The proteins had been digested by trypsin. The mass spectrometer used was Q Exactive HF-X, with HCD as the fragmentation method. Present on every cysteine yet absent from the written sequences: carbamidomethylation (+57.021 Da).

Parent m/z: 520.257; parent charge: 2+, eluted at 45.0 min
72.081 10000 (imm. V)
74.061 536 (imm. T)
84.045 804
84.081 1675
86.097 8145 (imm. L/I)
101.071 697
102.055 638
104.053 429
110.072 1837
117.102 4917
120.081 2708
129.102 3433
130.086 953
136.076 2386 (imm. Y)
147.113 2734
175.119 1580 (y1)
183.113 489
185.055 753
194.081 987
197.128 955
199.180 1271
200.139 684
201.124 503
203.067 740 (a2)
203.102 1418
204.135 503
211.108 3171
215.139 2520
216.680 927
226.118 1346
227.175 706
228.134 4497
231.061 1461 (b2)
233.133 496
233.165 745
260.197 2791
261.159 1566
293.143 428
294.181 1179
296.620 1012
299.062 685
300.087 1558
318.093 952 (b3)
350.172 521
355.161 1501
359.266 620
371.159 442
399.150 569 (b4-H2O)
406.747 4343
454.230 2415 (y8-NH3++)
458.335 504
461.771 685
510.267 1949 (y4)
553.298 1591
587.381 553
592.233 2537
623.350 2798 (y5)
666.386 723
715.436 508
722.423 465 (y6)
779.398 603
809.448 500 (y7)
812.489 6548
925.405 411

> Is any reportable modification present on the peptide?
No.

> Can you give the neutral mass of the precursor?
Neutral mass = 2 × (m/z − 1.00728) = 1038.499 Da.

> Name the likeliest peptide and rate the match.
#1 DDSVITAYR (prob. 0.99)

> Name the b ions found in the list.
b2 and b3.